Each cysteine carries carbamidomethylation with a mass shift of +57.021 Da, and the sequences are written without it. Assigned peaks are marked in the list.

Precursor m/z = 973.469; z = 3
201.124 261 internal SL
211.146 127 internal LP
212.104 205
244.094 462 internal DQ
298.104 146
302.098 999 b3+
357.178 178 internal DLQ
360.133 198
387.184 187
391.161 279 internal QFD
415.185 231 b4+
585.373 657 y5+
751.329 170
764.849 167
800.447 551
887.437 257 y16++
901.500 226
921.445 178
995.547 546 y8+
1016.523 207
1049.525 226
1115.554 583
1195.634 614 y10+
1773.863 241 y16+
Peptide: GEDLQFDQLVSSMSSVAEHCLPSLLR
How sure: 60%
Runners-up: anything else - 40%

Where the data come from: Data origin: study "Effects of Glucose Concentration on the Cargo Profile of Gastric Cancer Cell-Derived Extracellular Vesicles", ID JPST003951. Material from Mus musculus was analysed. Experimental condition: strain: GAN-KP gastric cancer cells; material: extracellular vesicles from conditioned medium. The protease used was trypsin. Instrument = Q Exactive.